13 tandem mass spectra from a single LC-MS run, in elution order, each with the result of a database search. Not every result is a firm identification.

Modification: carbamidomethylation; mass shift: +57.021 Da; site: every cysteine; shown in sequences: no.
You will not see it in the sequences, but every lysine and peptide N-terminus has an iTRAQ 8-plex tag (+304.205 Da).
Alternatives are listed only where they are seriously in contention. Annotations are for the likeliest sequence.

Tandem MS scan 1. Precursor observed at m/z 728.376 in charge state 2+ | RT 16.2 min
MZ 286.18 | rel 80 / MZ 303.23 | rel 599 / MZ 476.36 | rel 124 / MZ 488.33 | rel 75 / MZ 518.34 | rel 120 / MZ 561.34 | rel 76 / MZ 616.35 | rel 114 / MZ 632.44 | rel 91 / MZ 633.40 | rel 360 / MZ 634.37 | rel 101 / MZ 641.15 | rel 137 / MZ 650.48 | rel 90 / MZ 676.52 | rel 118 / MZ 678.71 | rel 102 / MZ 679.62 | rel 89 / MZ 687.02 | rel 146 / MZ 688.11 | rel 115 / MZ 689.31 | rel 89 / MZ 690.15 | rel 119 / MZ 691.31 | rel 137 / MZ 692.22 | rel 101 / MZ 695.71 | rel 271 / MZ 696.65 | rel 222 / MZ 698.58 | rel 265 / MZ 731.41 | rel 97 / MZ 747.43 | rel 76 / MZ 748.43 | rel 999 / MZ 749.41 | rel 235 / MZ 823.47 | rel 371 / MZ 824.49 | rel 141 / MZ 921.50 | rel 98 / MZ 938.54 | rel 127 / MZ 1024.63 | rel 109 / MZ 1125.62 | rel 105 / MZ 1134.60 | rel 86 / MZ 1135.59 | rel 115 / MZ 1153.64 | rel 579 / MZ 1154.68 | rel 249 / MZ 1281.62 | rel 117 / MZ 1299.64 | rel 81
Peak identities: 286.18 (y2-NH3); 303.23 (y2); 518.34 (b2); 616.35 (b3-NH3); 633.40 (b3); 634.37 (b3 isotope); 691.31 (y5-NH3); 731.41 (b4-NH3); 748.43 (b4); 749.41 (b4 isotope); 823.47 (y6); 824.49 (y6 isotope); 921.50 (y7-NH3); 938.54 (y7); 1024.63 (b6); 1125.62 (a7); 1135.59 (b7-H2O); 1153.64 (b7); 1154.68 (b7 isotope); 1281.62 (b8)
Putative peptide: GRDDYLEQR, probability 0.99

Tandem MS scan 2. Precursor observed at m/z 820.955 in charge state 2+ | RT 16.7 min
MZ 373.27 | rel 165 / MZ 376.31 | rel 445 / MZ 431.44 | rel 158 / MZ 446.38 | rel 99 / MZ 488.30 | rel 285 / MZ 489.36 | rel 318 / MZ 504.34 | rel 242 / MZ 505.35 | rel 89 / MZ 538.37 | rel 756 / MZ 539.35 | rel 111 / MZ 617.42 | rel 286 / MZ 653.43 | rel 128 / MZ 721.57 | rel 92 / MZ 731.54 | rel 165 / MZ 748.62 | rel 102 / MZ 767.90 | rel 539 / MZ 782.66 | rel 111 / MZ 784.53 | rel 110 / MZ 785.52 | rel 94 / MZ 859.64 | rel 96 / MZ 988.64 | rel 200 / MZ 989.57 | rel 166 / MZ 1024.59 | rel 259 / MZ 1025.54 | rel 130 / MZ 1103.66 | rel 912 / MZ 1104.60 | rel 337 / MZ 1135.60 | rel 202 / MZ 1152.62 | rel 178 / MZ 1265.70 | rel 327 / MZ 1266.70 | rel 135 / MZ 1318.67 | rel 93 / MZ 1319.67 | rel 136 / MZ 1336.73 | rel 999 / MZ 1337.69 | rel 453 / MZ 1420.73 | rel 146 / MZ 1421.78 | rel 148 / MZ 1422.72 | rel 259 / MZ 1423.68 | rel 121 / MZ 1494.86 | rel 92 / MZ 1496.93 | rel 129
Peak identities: 376.31 (b1); 489.36 (b2); 538.37 (y2); 539.35 (y2 isotope); 617.42 (b3); 653.43 (y3); 731.54 (b4); 782.66 (y4); 859.64 (b5); 988.64 (b6); 1024.59 (y6); 1025.54 (y6 isotope); 1103.66 (b7); 1104.60 (b7 isotope); 1135.60 (y7-NH3); 1152.62 (y7); 1265.70 (y8); 1266.70 (y8 isotope)
Putative peptide: ALQNQEDSK, probability 0.99

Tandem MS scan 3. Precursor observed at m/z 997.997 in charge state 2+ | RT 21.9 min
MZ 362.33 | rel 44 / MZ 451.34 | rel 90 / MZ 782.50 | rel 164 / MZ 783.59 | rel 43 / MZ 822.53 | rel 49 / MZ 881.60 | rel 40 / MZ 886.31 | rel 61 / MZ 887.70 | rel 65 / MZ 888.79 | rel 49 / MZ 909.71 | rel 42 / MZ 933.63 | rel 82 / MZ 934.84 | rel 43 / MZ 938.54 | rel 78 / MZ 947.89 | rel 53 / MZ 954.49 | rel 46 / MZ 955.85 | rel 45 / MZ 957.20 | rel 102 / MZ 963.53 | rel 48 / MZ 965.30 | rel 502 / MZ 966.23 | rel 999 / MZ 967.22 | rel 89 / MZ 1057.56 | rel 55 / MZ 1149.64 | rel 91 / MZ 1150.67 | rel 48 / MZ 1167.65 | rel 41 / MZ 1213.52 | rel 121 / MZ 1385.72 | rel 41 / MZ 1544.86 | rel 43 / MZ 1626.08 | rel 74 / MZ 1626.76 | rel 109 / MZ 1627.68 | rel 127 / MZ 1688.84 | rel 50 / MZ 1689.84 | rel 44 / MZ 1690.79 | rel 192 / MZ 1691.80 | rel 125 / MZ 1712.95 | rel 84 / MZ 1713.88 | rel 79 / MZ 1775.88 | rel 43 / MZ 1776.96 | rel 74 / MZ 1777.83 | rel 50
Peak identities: 362.33 (b1); 451.34 (y1); 782.50 (y4); 783.59 (y4 isotope); 938.54 (b6); 1057.56 (y6); 1167.65 (y7-H2O); 1213.52 (b8); 1385.72 (y9); 1544.86 (b11)
Putative peptide: GM[Oxidation]TSLQCDTTEK, probability 0.90

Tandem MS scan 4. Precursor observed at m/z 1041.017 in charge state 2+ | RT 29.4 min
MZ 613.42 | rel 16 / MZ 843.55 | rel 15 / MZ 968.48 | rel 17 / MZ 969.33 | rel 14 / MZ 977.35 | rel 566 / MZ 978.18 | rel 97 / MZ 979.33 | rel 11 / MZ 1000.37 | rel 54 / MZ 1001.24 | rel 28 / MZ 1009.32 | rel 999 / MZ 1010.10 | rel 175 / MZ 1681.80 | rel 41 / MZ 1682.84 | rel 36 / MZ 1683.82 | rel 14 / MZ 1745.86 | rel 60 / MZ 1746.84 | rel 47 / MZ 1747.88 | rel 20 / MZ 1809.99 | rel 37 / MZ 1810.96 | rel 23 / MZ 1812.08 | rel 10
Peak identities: 613.42 (y5); 843.55 (y7); 1809.99 (b13); 1810.96 (b13 isotope)
Putative peptide: GM[Oxidation]EARPM[Oxidation]ETEVLEPR, probability 0.60

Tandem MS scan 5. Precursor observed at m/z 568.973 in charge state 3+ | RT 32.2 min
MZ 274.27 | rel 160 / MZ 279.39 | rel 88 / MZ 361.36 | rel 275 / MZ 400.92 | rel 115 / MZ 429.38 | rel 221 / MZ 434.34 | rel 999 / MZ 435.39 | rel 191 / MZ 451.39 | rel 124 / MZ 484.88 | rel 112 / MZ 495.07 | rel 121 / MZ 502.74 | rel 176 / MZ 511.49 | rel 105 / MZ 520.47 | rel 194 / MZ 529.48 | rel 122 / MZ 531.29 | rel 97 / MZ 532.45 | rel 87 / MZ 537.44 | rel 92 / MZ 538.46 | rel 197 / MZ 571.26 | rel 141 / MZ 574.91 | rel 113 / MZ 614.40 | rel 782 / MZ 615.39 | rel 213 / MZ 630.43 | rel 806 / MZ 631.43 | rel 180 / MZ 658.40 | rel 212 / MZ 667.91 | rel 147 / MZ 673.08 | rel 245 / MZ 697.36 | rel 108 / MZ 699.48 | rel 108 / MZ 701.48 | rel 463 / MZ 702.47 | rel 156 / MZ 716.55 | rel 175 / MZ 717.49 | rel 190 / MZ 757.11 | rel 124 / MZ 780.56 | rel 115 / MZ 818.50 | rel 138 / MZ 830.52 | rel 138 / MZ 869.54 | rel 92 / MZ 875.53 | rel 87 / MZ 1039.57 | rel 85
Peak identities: 274.27 (y2); 279.39 (y5^2); 361.36 (y3); 434.34 (b1); 435.39 (b1 isotope); 495.07 (y10^2); 529.48 (y11-H2O^2); 531.29 (b2); 537.44 (b8-H2O^2); 538.46 (y11^2); 574.91 (b9^2); 614.40 (y6); 615.39 (y6 isotope); 630.43 (b3); 631.43 (b3 isotope); 673.08 (b11^2); 699.48 (b4-H2O); 701.48 (y7); 702.47 (y7 isotope); 716.55 (b12^2); 717.49 (b4); 757.11 (b13-H2O^2); 818.50 (b5); 830.52 (y8); 869.54 (y9-H2O); 875.53 (b6)
Putative peptide: EPVSTGESGPVSVR, probability 0.99

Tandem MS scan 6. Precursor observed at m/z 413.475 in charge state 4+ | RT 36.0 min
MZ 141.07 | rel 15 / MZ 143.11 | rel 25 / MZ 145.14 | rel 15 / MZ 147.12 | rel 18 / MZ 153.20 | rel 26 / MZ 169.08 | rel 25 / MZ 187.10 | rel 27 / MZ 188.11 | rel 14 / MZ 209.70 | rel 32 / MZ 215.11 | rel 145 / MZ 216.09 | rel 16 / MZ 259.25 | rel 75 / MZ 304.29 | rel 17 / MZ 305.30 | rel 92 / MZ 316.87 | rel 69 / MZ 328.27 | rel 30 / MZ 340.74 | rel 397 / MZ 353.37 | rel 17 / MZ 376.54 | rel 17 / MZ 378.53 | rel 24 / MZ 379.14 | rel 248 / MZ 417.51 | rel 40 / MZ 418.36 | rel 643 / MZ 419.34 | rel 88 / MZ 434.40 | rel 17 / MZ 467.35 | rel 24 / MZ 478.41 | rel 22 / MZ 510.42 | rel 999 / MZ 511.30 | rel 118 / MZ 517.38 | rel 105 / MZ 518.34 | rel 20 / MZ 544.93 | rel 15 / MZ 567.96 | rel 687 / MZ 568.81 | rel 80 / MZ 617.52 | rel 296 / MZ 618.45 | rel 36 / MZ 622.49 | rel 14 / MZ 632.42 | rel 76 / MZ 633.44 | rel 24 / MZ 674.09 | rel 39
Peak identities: 340.74 (y8^3); 379.14 (y9^3); 418.36 (b1); 419.34 (b1 isotope); 510.42 (y8^2); 517.38 (b2); 518.34 (b2 isotope); 567.96 (y9^2); 617.52 (y10^2); 632.42 (b3); 633.44 (b3 isotope)
Putative peptide: LVDPERDM[Oxidation]SLR, probability 0.90

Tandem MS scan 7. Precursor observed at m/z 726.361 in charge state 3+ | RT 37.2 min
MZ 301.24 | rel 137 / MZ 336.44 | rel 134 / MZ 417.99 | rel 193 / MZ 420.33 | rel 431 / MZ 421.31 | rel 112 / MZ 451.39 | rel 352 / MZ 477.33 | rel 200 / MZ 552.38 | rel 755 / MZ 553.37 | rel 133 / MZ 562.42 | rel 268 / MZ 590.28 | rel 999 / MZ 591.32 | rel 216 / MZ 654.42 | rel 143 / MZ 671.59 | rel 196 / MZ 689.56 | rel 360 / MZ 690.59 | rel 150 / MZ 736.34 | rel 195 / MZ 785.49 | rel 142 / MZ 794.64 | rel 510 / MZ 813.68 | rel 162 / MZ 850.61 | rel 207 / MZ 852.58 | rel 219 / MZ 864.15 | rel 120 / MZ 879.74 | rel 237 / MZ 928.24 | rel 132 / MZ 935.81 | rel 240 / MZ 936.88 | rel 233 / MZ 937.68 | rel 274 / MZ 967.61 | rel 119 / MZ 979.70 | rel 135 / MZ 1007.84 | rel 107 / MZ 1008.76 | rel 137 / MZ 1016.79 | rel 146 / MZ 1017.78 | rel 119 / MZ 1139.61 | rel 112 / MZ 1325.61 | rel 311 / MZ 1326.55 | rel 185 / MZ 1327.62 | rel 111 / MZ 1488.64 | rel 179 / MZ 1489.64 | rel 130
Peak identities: 420.33 (b1); 421.31 (b1 isotope); 451.39 (y1); 477.33 (b2); 552.38 (y2); 553.37 (y2 isotope); 562.42 (a3); 590.28 (b3); 591.32 (b3 isotope); 654.42 (b9-H2O^2); 689.56 (y3); 690.59 (y3 isotope); 785.49 (y10-H2O^2); 794.64 (y10^2); 813.68 (b11^2); 850.61 (b5); 852.58 (y4); 864.15 (b12^2); 879.74 (y12^2); 967.61 (y5); 1139.61 (b7); 1325.61 (b9); 1326.55 (b9 isotope); 1488.64 (b10); 1489.64 (b10 isotope)
Putative peptide: DGLPYCEADYHTK, probability 0.99

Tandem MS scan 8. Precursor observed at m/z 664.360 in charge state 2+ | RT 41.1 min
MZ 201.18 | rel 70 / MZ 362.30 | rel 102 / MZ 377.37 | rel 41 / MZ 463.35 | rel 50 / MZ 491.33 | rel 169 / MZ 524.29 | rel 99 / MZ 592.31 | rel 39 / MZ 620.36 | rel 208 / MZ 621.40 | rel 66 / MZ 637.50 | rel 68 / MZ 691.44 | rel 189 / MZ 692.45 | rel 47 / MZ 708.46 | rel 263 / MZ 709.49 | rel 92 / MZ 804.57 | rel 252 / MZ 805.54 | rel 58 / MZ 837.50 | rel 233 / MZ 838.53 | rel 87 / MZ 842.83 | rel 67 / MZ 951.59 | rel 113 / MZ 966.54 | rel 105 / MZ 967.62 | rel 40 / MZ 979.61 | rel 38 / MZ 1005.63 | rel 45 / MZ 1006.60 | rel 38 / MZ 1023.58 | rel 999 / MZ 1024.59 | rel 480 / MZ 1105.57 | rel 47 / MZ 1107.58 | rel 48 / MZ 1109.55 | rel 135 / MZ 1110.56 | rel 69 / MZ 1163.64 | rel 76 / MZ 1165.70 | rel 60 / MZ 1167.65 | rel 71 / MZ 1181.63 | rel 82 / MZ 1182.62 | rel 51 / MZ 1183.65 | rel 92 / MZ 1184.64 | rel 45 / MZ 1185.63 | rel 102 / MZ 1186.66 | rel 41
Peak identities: 362.30 (b1); 377.37 (y3); 463.35 (a2); 491.33 (b2); 524.29 (y4); 592.31 (a3); 620.36 (b3); 621.40 (b3 isotope); 637.50 (y5); 691.44 (b4); 692.45 (b4 isotope); 708.46 (y6); 709.49 (y6 isotope); 804.57 (b5); 805.54 (b5 isotope); 837.50 (y7); 838.53 (y7 isotope); 951.59 (b6); 966.54 (y8); 967.62 (y8 isotope)
Putative peptide: GEEALFTTR, probability 0.99

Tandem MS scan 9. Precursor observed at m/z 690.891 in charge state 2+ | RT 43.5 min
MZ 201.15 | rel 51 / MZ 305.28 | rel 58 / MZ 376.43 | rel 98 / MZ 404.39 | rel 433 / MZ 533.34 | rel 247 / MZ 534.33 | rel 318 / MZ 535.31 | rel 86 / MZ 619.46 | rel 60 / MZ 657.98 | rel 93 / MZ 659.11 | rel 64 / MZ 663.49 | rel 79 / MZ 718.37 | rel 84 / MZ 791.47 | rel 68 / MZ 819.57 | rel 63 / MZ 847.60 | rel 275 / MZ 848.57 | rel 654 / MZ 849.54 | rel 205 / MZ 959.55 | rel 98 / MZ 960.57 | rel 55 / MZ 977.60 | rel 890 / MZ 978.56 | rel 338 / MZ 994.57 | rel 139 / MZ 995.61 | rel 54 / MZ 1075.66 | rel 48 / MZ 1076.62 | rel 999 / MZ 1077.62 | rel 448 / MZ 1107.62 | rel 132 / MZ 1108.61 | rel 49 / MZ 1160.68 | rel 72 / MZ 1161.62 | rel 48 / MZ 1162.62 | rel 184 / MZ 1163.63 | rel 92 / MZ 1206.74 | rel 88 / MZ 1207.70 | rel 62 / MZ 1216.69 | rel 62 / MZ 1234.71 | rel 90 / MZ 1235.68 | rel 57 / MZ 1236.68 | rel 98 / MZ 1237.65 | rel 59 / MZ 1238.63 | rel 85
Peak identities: 376.43 (a1); 404.39 (b1); 533.34 (b2); 534.33 (y4); 535.31 (y4 isotope); 663.49 (y5); 718.37 (b4); 791.47 (y6); 819.57 (a5); 847.60 (b5); 848.57 (y7); 849.54 (y7 isotope); 959.55 (y8-H2O); 977.60 (y8); 978.56 (y8 isotope); 994.57 (b6); 995.61 (b6 isotope); 1107.62 (b7); 1108.61 (b7 isotope); 1206.74 (b8); 1207.70 (b8 isotope)
Putative peptide: VEGQEFIVR, probability 0.99

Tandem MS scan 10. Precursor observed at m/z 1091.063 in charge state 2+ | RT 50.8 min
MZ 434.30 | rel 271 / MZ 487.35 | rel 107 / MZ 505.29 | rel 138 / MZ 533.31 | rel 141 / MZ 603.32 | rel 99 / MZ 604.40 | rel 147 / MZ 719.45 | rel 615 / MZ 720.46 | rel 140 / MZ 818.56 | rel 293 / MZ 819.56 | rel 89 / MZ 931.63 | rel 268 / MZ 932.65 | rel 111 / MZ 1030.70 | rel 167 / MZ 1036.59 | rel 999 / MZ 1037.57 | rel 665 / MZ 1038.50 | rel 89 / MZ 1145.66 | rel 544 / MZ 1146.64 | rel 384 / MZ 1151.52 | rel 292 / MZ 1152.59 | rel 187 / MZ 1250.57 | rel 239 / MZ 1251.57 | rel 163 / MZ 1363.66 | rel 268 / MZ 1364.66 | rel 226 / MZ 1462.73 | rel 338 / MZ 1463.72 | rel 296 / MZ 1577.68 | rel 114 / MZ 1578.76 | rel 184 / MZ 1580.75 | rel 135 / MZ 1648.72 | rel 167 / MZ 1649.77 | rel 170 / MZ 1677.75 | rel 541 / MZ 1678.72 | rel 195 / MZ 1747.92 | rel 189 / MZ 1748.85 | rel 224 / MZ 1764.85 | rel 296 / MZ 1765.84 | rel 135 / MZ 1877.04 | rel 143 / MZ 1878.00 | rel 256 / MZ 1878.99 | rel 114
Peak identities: 434.30 (b1); 505.29 (a2); 533.31 (b2); 603.32 (y5); 604.40 (b3); 719.45 (b4); 720.46 (b4 isotope); 818.56 (b5); 819.56 (b5 isotope); 931.63 (b6); 932.65 (b6 isotope); 1030.70 (b7); 1036.59 (y9); 1037.57 (y9 isotope); 1145.66 (b8); 1146.64 (b8 isotope); 1151.52 (y10); 1152.59 (y10 isotope); 1250.57 (y11); 1251.57 (y11 isotope); 1363.66 (y12); 1364.66 (y12 isotope); 1462.73 (y13); 1463.72 (y13 isotope); 1577.68 (y14); 1578.76 (b12); 1648.72 (y15); 1649.77 (y15 isotope); 1747.92 (y16); 1748.85 (y16 isotope)
Putative peptide: EVADVLVDGYNVHYGAR, probability 0.99

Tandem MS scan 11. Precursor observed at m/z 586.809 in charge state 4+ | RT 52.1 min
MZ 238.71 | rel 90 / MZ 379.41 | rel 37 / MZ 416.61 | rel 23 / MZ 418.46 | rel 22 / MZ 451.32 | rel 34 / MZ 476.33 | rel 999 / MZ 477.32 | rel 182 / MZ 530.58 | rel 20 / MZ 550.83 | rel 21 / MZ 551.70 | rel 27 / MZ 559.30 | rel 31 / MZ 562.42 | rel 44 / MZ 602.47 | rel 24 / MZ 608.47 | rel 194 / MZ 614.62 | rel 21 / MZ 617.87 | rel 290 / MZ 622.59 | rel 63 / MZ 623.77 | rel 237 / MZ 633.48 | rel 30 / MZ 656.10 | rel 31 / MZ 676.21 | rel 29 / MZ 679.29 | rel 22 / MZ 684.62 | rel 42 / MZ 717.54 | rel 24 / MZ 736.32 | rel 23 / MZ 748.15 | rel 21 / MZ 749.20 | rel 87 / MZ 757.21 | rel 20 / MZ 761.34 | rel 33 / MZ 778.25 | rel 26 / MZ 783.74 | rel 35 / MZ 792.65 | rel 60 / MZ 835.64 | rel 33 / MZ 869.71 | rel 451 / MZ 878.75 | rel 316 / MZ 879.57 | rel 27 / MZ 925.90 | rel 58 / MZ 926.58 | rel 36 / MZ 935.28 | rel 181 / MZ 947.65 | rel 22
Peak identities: 238.71 (y4^2); 379.41 (y3); 418.46 (b1); 476.33 (y4); 562.42 (b3); 633.48 (b4); 656.10 (b10^2); 684.62 (b11^2); 749.20 (b12^2); 757.21 (y14^2); 792.65 (y15^2); 869.71 (b15-H2O^2); 878.75 (b15^2); 935.28 (b16^2); 947.65 (b7)
Putative peptide: LSGAQADLHIGEGDSIPFGR, probability 0.99

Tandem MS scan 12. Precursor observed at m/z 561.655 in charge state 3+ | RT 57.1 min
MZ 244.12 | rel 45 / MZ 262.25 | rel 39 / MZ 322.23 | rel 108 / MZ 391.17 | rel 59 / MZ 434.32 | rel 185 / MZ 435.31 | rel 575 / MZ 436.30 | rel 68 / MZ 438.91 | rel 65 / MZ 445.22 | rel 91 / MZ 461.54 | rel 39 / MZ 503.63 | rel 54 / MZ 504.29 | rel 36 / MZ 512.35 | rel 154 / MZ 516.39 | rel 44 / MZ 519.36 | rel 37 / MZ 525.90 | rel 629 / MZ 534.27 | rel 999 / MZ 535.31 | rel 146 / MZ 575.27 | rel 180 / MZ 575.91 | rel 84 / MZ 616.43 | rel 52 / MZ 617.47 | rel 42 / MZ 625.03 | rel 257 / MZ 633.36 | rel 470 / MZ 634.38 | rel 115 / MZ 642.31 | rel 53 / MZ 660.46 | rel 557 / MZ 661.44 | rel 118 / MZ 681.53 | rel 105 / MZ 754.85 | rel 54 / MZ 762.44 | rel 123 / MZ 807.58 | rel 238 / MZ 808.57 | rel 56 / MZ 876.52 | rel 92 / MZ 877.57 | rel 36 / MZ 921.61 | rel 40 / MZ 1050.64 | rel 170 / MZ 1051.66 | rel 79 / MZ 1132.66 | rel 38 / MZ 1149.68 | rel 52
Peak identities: 322.23 (y2); 434.32 (b1); 435.31 (y3); 436.30 (y3 isotope); 438.91 (y7^2); 461.54 (b5^2); 512.35 (y8^2); 516.39 (y4-H2O); 519.36 (a2); 525.90 (b6^2); 534.27 (y4); 535.31 (y4 isotope); 575.27 (b7^2); 625.03 (b8^2); 633.36 (y5); 634.38 (y5 isotope); 660.46 (b3); 661.44 (b3 isotope); 681.53 (b9^2); 762.44 (y6); 807.58 (b4); 808.57 (b4 isotope); 876.52 (y7); 877.57 (y7 isotope); 921.61 (b5); 1050.64 (b6); 1051.66 (b6 isotope); 1132.66 (b7-NH3); 1149.68 (b7)
Putative peptide: ELLFNEVVIM[Oxidation]R, probability 0.90

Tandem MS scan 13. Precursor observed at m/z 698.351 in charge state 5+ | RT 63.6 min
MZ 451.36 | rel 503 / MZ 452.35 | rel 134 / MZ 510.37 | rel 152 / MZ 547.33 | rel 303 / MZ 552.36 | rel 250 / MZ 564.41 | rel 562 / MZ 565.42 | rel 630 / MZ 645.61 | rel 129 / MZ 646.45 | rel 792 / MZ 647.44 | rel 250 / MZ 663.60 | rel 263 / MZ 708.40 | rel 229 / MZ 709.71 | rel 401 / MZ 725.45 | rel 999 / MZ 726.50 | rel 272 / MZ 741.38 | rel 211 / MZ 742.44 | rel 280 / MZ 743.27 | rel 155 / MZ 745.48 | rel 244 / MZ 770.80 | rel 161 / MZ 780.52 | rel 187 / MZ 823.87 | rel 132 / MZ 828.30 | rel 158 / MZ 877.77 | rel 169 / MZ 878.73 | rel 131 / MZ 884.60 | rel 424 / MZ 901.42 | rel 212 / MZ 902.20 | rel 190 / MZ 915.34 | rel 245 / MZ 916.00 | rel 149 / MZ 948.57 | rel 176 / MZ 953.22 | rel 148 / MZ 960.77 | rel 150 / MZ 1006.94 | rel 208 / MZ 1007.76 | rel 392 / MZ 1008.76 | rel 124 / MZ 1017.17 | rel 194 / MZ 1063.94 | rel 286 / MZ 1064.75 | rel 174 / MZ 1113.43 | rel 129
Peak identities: 451.36 (y1); 452.35 (y1 isotope); 547.33 (b2); 565.42 (y2); 646.45 (b3); 647.44 (b3 isotope); 708.40 (y3-NH3); 725.45 (y3); 726.50 (y3 isotope); 745.48 (b4); 915.34 (y20^3); 960.77 (b13^2); 1017.17 (b14^2)
Putative peptide: ELVVNCCTEFIHLISSEANEICNK, probability 0.90

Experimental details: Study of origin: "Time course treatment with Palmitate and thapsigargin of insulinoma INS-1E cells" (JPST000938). Sample species: Rattus rattus. The sample: material: INS-1E insulinoma cells; strain: INS-1E. Proteins were proteolysed with trypsin. Data were collected with CID fragmentation on LTQ Orbitrap Velos. The fragment scans are low resolution (about ±0.5 m/z).